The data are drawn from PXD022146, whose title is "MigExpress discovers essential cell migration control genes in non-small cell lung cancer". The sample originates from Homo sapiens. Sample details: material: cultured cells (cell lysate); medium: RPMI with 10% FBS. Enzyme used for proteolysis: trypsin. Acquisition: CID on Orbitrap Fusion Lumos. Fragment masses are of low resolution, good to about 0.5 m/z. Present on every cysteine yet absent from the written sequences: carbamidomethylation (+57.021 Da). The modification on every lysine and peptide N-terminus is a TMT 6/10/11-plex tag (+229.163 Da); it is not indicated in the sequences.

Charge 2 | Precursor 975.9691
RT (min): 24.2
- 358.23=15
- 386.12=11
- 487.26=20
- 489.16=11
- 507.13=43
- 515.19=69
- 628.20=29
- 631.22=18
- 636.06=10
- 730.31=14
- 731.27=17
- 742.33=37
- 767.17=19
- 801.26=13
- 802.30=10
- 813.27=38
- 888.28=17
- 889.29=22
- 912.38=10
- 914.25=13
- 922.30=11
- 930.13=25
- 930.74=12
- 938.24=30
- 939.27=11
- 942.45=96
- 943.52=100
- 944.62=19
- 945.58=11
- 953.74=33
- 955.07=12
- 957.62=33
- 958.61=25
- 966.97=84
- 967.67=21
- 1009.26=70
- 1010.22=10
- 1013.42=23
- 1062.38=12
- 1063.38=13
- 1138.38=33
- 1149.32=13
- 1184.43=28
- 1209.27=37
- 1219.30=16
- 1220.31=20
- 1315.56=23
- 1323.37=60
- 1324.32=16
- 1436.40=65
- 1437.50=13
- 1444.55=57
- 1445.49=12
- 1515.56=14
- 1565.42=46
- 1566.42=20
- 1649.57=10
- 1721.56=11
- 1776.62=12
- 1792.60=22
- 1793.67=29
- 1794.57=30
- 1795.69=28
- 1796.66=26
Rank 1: GVEINAEAGNMEATCR (99%)
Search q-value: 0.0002
Protein: Delta-sarcoglycan (SGCD, Q92629)
Species: Homo sapiens
Fragment annotation: 507.13 is y4; 636.06 is y5; 767.17 is y6; 938.24 is y8; 1009.26 is y9; 1138.38 is y10; 1209.27 is y11; 1323.37 is y12; 1436.40 is y13; 1565.42 is y14; 386.12 is b2; 515.19 is b3; 628.20 is b4; 742.33 is b5; 813.27 is b6; 942.45 is b7; 1013.42 is b8; 1184.43 is b10; 1315.56 is b11; 1444.55 is b12; 1515.56 is b13; 1776.62 is b15; 489.16 is y4-18; 358.23 is a2; 487.26 is a3; 966.97 is precursor-18^2; 939.27 is y8+i; 1010.22 is y9+i; 1324.32 is y12+i; 1437.50 is y13+i; 1445.49 is b12+i; 1566.42 is y14+i